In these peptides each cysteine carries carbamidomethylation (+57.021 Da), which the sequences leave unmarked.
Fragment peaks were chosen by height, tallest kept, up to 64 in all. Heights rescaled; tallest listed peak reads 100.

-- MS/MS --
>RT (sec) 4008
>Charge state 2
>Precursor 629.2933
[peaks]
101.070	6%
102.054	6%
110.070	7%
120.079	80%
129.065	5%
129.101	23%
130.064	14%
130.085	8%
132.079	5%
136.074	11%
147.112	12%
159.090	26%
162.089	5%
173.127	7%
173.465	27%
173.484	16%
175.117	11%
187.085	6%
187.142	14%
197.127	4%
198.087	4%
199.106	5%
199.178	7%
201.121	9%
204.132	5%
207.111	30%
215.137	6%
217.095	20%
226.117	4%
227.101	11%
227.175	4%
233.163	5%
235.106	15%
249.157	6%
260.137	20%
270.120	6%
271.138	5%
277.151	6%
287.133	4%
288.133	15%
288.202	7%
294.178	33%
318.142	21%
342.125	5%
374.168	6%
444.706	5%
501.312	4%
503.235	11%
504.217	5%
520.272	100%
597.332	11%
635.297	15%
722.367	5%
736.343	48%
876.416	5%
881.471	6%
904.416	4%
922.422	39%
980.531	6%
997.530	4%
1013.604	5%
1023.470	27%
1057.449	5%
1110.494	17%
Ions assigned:
y1	147.112
y2	294.178
y4	520.272
y5	635.297
y6	736.343
y7	922.422
y8	1023.470
y9	1110.494
b2	235.106
y1-H2O	129.101
y1-NH3	130.085
y2-NH3	277.151
y7-H2O	904.416
y8-H2O²⁺	503.235
b2-H2O	217.095
b3-H2O	318.142
b4-H2O	504.217
a2	207.111
internal PE-CO	199.106
internal PE	227.101
internal TW-CO	260.137
internal TW-H2O	270.120
internal TW	288.133
internal DPE	342.125
internal PEF	374.168
imm E	102.054
imm F	120.079
imm W	159.090
Suggested sequence: FSTWTDPEFK (confidence 99%)
PTMs: none; Share of listed intensity explained: 70%; Cleavages seen: 8 of 9; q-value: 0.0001; Precursor neutral mass: 1256.572 Da; Stretches of unproven order: P7-E8

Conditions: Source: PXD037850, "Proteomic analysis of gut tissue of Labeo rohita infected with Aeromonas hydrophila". Sample from Labeo rohita. Sample conditions: material: intestine tissue; treatment: vehicle (PBS injection); time: 48 hours post infection. The protein sample was treated with trypsin for digestion. MS2 spectra: HCD, acquired on Orbitrap Fusion.